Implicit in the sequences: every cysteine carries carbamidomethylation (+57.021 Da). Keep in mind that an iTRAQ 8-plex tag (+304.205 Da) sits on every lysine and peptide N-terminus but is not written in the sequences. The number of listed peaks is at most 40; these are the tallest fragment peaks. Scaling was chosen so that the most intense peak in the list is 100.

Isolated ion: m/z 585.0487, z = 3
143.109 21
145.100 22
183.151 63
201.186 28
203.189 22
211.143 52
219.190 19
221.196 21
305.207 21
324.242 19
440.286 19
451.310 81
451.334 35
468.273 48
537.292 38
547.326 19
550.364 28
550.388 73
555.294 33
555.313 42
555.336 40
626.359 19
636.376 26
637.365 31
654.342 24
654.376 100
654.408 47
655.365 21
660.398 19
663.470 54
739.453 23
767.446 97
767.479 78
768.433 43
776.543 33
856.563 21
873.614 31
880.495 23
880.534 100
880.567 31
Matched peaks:
ion	m/z
y(1)	451.310
y(2)	550.388
y(3)	663.470
y(4)	776.543
y(5)	873.614
b(1)	468.273
b(2)	555.313
b(3)	654.376
b(4)	767.446
b(5)	880.534
b(2)-H2O	537.292
b(3)-H2O	636.376
a(1)	440.286
int LP	211.143
Shortlist:
  YSVLLPLLVK, very strong, 99%
Modifications: only the fixed ones; Elemental formula: C71[13C]14H145N17[15N]2O19; Monoisotopic mass: 1752.1375 Da; Mass error: -7.5 ppm; Intensity explained: 51%; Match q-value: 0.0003; Protein's organism: Felis catus; Neutral mass: 1752.124 Da; Stretches of unproven order: none

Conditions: In terms of species, the sample is from Felis catus. Experimental condition: time: 7 days post-infection. Proteins were subjected to digestion with trypsin. Tandem mass spectra were obtained on TripleTOF 5600.